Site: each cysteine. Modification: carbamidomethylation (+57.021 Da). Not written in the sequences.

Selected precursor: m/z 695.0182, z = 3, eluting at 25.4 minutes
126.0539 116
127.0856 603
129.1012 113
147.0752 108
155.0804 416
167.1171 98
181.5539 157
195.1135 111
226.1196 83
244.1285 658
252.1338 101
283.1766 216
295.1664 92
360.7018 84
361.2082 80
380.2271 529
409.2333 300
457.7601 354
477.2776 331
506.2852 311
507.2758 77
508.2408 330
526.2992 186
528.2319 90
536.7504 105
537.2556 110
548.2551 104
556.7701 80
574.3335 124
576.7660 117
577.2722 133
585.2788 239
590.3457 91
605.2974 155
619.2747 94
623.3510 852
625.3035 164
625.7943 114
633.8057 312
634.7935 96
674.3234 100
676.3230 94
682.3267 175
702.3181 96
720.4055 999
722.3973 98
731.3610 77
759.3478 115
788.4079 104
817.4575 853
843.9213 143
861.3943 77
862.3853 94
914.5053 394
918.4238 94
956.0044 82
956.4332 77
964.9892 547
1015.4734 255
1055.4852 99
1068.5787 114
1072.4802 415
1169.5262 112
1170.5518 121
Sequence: GPPQQGGHQQGPPPPPPGKPQ
Posterior probability: 99%
Chemical formula: C92H139N29O27
Calculated monoisotopic mass: 2082.0395 Da
Error: -3.2 ppm
Matched intensity: 80%
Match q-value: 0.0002
Protein's organism: Homo sapiens
Stretches of unproven order: G1-P2, G6-H8, P17-K19
Marked peaks: 147.0752 y1, 244.1285 y2, 526.2992 y5, 623.3510 y6, 720.4055 y7, 360.7018 y7^2, 817.4575 y8, 409.2333 y8^2, 914.5053 y9, 457.7601 y9^2, 506.2852 y10^2, 1068.5787 y11, 788.4079 y16^2, 964.9892 y19^2, 155.0804 b2, 252.1338 b3, 759.3478 b8, 1015.4734 b10, 508.2408 b10^2, 1072.4802 b11, 536.7504 b11^2, 1169.5262 b12, 585.2788 b12^2, 633.8057 b13^2, 682.3267 b14^2, 226.1196 y2-18, 843.9213 y17-17^2, 548.2551 b6-17, 1055.4852 b11-17, 528.2319 b11-17^2, 576.7660 b12-17^2, 127.0856 a2, 731.3610 a8, 167.1171 int(PP-28), 195.1135 int(PP), 283.1766 int(PGK), 380.2271 int(PPGK), 574.3335 int(PPPPGK), 537.2556 b11^2 isotope, 577.2722 b12-17^2 isotope

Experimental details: Species sampled: Homo sapiens. Tear proteins reduced (DTT) and alkylated (IAA), passed through 10 kDa filter; filtrate peptides desalted on Strata-X SPE; nanoLC on Ultimate3000 with Orbitrap Eclipse, HCD-product-dependent ETD/EThcD; Byonic search. The sample: material: tear fluid; extract: endogenous peptides (10 kDa filtrate). Digestion: none; peptides measured without protease treatment. Acquisition: HCD on Orbitrap Eclipse.